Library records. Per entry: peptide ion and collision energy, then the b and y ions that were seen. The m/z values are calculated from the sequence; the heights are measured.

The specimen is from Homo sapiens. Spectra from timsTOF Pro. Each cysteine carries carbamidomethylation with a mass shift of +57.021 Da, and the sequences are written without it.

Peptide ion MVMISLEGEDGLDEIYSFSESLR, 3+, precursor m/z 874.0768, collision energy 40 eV
1162.512 (14) b(11)
1101.557 (14) y(9)
988.473 (54) y(8)
861.421 (14) b(8)
825.410 (42) y(7)
738.378 (38) y(6)
591.310 (100) y(5)
562.273 (26) b(5)
504.278 (12) y(4)
475.241 (48) b(4)
375.235 (30) y(3)
362.157 (59) b(3)

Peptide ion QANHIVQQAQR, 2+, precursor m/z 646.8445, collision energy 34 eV
1093.586 (37) y(9)
990.512 (33) b(9)
979.543 (38) y(8)
842.484 (57) y(7)
729.400 (66) y(6)
663.357 (30) b(6)
630.332 (100) y(5)
564.289 (25) b(5)
502.273 (14) y(4)
451.205 (47) b(4)
374.215 (45) y(3)
303.178 (45) y(2)

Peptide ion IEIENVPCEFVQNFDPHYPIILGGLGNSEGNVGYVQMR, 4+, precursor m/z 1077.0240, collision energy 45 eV
1476.734 (53) b(26)++
1410.643 (35) y(13)
1363.170 (40) b(23)++
1334.659 (83) b(22)++
1293.642 (12) y(24)++
1278.117 (57) b(21)++
1239.579 (35) y(11)
1236.129 (49) y(23)++
1221.575 (12) b(20)++
1152.547 (14) y(10)
1084.498 (15) b(9)
1023.504 (37) y(9)
966.483 (28) y(8)
852.440 (65) y(7)
790.878 (33) y(15)++
762.367 (43) y(14)++
753.371 (91) y(6)
705.825 (79) y(13)++
698.372 (88) b(6)
696.350 (44) y(5)
620.293 (59) y(11)++
599.304 (28) b(5)
576.777 (100) y(10)++
533.286 (35) y(4)
485.261 (73) b(4)
434.218 (46) y(3)
356.218 (33) b(3)
306.159 (54) y(2)
243.134 (46) b(2)

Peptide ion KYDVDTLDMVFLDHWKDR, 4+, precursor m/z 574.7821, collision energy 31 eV
1215.627 (19) y(9)
1116.558 (42) y(8)
1081.487 (30) b(9)
969.490 (40) y(7)
950.447 (38) b(8)
945.464 (15) y(15)++
856.406 (38) y(6)
838.417 (34) y(13)++
835.420 (22) b(7)
787.893 (29) y(12)++
741.379 (45) y(5)
731.351 (49) y(11)++
722.336 (100) b(6)
673.837 (15) y(10)++
621.288 (68) b(5)
608.317 (75) y(9)++
604.320 (52) y(4)
558.783 (50) y(8)++
506.261 (18) b(4)
485.249 (41) y(7)++
475.727 (31) b(8)++
428.707 (43) y(6)++
418.241 (43) y(3)
418.213 (22) b(7)++
407.193 (23) b(3)
371.193 (25) y(5)++
290.146 (18) y(2)
204.100 (59) b(3)++

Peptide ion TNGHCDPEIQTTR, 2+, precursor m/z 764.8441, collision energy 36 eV
1119.510 (48) y(9)
1024.415 (59) b(9)
959.479 (98) y(8)
844.452 (100) y(7)
685.236 (20) b(6)
618.357 (43) y(5)
570.209 (75) b(5)
377.214 (48) y(3)

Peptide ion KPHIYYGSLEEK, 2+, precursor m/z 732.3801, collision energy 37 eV
1188.605 (37) b(10)
988.462 (15) y(8)
825.399 (60) y(7)
802.425 (37) b(6)
662.336 (44) y(6)
639.361 (100) b(5)
605.314 (29) y(5)
363.214 (49) b(3)
226.155 (85) b(2)